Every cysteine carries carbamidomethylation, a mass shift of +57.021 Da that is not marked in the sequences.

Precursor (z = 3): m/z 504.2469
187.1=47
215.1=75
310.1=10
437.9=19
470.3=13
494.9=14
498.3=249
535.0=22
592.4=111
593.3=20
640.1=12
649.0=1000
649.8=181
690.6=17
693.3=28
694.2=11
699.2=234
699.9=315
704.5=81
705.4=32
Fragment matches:
| m/z | ion |
|---|---|
| 693.3 | y5 |
| 535.0 | y8^2+ +EFV |
| 592.4 | y9^2+ +D |
| 649.0 | y10^2+ +I |
| 699.2 | y11^2+ +T |
| 215.1 | b2 +IT |
| 187.1 | a2 |
| 498.3 | prec-H2O^3+ |
| 694.2 | y5 isotope |
Potential peptides:
1. ITIDEFVDMYHK (almost certain)
Formula: C69H103N15O21S
Monoisotopic mass: 1509.7174 Da
Precursor error: +1.0 ppm
Intensity explained: 71%
Cleavages seen: 5 of 11
Order not fixed by the main ion series: E5-V7, D8-K12

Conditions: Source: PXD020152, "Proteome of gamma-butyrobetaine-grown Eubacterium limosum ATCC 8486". Derived from Eubacterium limosum. Conditions of this sample: strain: ATCC 8486; genome: CP019962.1; material: cells; treatment: gamma-butyrobetaine as growth substrate; dose: 50 mM; medium: defined anaerobic low salt medium. The digest was prepared with trypsin. MS instrument: Orbitrap Fusion. The fragment scans are low resolution (about ±0.5 m/z).